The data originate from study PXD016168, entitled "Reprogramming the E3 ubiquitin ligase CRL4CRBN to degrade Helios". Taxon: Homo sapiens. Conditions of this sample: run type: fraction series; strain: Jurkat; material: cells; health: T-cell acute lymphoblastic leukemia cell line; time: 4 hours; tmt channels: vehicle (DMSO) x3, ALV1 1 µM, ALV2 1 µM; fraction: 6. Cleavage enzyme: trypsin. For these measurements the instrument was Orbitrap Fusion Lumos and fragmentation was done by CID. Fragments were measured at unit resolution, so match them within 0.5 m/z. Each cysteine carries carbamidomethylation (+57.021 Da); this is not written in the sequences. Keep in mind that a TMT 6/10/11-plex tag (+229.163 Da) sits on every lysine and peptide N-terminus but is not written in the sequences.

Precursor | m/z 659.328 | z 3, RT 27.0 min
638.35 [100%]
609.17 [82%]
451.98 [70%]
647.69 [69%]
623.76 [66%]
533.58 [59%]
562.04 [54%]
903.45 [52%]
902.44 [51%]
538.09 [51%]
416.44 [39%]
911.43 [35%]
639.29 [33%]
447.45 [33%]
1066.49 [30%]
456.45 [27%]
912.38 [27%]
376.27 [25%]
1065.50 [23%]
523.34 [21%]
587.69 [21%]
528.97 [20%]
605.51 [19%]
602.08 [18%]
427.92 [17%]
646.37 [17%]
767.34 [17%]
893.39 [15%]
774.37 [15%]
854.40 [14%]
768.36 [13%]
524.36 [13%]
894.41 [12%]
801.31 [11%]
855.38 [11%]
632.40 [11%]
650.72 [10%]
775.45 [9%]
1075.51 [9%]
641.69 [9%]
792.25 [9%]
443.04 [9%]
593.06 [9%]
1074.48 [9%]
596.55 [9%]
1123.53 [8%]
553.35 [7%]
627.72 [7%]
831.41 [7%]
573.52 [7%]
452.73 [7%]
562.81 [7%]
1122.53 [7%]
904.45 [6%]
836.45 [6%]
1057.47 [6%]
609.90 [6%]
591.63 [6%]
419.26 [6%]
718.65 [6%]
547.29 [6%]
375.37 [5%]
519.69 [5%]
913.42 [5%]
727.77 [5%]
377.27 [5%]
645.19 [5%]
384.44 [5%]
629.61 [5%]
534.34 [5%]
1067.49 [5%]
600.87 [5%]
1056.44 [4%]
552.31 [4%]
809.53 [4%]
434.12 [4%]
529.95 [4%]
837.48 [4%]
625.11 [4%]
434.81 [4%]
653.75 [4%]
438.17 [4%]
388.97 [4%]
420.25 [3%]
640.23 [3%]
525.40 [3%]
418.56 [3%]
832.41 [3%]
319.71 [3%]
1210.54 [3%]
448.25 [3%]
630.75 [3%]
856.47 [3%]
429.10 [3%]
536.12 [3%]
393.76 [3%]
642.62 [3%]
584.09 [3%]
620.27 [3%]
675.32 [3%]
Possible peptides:
* ESTVQGAYGSEDM(+15.99)K | 99%
Chemical formula: C77[13C]8H136N18[15N]2O31S; Theoretical neutral mass: 1974.9610 Da; Explained intensity: 53%; Bond coverage: 12 of 13; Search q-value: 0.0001; Source protein: General transcription factor IIE subunit 1 (GTF2E1, P29083); Organism: Homo sapiens
Fragment ions: y3 (638.35) | b7^2+ (451.98) | b8^2+ (533.58) | b9^2+ (562.04) | b7 (902.44) | y7^2+ (538.09) | b6^2+ (416.44) | y6 (911.43) | y3 isotope (639.29) | y6^2+ (456.45) | y1 (376.27) | b8 (1065.50) | y2 (523.34) | y7-H2O^2+ (528.97) | b10^2+ (605.51) | y9^2+ (602.08) | y5^2+ (427.92) | b4 (646.37) | y4 (767.34) | y6-H2O (893.39) | b5 (774.37) | y5 (854.40) | b13^2+ (801.31) | b5 isotope (775.45) | y7 (1074.48) | b6 (831.41) | b9 (1122.53) | b3 (547.29) | y1 isotope (377.27) | y13^2+ (809.53) | b6 isotope (832.41)